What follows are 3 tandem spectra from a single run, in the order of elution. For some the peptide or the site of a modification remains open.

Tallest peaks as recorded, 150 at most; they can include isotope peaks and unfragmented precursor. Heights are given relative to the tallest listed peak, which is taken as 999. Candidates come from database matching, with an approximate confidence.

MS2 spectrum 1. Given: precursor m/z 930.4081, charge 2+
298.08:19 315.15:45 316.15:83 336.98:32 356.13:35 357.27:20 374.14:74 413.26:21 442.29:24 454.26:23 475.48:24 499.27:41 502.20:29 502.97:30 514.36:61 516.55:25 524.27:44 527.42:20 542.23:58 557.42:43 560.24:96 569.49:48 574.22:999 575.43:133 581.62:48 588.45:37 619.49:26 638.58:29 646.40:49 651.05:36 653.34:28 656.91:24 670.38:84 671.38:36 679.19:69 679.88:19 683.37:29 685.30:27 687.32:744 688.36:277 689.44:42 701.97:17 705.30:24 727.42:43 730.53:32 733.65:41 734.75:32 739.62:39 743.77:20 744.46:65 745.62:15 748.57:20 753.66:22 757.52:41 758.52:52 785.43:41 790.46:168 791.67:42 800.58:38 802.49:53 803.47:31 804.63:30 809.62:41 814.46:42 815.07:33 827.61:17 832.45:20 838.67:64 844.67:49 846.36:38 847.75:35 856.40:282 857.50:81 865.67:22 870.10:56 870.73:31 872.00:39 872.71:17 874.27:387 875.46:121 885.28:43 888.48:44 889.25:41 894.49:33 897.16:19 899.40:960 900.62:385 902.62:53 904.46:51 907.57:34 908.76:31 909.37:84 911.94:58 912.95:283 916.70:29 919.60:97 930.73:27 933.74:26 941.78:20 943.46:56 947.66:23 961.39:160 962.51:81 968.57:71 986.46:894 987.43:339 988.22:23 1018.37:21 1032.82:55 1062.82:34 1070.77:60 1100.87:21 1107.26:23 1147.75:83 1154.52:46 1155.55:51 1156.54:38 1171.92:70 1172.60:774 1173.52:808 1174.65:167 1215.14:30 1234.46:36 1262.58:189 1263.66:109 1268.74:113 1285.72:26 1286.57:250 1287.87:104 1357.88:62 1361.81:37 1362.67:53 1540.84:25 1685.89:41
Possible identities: {"C(pyrocam)TEEGKWSPDIPAC(cam)AR": 0.70}
Ion assignments:
mz,ion
356.13,b3-H2O
374.14,b3
542.23,b5-H2O
560.24,b5
574.22,y5
687.32,y6
785.43,y7-NH3
802.49,y7
803.47,y7 iso1
846.36,a7
856.40,b7-H2O
857.50,b7-H2O iso1
874.27,b7
875.46,b7 iso1
899.40,y8
943.46,b8-H2O
961.39,b8
962.51,b8 iso1
968.57,y9-H2O
986.46,y9
987.43,y9 iso1
1154.52,y10-H2O
1172.60,y10
1173.52,b10
1174.65,b10 iso1
1286.57,b11

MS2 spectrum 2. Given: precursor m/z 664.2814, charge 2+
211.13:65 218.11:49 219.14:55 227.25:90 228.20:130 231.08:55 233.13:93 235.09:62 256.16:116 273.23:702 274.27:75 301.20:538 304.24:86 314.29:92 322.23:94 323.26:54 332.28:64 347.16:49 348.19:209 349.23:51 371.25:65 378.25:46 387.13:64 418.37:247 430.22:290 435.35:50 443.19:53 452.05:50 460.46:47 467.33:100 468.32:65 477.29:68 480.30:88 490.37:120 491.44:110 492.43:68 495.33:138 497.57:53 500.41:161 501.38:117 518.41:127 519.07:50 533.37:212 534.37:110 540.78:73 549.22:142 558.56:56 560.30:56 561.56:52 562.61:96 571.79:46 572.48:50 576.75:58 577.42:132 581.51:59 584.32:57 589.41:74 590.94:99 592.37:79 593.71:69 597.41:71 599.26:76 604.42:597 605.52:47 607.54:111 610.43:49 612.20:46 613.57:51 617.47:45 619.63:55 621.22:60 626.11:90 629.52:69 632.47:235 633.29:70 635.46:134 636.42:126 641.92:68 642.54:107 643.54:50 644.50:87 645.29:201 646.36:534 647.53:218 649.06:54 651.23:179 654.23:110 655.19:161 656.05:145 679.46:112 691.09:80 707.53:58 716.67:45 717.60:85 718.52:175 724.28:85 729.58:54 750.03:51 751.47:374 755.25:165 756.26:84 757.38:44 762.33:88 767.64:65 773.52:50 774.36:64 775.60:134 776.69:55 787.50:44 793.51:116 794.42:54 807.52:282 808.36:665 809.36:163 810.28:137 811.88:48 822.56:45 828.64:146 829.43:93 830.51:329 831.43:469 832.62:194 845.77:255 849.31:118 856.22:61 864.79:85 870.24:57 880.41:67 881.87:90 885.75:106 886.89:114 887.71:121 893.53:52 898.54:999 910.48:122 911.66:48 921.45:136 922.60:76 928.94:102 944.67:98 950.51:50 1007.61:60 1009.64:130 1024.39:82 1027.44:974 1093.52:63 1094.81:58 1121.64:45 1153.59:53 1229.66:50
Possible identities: {"(cam)-GWEFM(ox)WNER": 0.70}
Ion assignments:
mz,ion
273.23,a2
301.20,b2
304.24,y2
418.37,y3
430.22,b3
577.42,b4
604.42,y4
605.52,y4 iso1
607.54,y8++
751.47,y5
898.54,y6
910.48,b6
911.66,b6 iso1
1027.44,y7
1153.59,b8

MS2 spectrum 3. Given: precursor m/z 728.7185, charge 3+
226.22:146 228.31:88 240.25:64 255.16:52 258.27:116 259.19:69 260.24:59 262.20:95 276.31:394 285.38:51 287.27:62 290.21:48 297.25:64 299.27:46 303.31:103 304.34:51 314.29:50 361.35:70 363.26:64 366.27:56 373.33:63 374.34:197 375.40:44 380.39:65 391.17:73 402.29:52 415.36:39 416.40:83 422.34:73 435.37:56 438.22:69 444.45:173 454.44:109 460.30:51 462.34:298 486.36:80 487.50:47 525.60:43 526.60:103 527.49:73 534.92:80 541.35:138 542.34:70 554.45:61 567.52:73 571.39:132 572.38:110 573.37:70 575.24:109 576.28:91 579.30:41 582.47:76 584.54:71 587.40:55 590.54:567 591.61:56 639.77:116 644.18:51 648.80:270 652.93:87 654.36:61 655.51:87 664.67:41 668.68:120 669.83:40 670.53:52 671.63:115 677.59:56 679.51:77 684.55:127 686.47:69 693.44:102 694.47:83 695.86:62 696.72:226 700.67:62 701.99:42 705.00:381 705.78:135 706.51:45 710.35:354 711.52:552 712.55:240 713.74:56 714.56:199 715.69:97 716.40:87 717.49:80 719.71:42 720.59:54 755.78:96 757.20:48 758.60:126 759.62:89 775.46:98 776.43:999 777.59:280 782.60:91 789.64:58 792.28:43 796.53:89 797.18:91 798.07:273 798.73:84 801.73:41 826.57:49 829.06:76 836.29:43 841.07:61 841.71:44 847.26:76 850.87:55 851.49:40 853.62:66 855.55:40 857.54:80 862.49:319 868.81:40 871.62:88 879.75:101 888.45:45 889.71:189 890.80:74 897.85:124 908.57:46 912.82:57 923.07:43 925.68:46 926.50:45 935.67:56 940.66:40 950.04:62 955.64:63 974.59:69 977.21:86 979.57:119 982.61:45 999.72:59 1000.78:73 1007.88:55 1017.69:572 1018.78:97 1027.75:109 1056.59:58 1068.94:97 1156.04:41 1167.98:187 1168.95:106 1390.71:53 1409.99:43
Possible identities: {"(cam)-NLAGKTPTDLVQLWQADTR": 0.60, "NLAGK(cam)TPTDLVQLWQADTR": 0.10}
Localization is not certain.
Ion assignments for the first candidate:
mz,ion
258.27,y2-H2O
276.31,y2
285.38,b2
374.34,y3-NH3
375.40,y3-NH3 iso1
444.45,y4-H2O
462.34,y4
534.92,b10++
541.35,b5
590.54,y5
591.61,y5 iso1
648.80,b12++
705.00,b13++
711.52,a7
758.60,y6-H2O
776.43,y6
777.59,y6 iso1
798.07,b14++
871.62,y7-H2O
889.71,y7
890.80,y7 iso1
897.85,b16++
955.64,b9
1017.69,y8
1018.78,y8 iso1
1167.98,b11
1168.95,b11 iso1

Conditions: The sample was obtained from Mus musculus. Experimental condition: strain: C57BL/6J; material: soleus muscle; treatment: spaceflight. The protease used was trypsin. Spectra were acquired on LTQ Orbitrap Elite. Fragment m/z values are accurate only to about 0.5.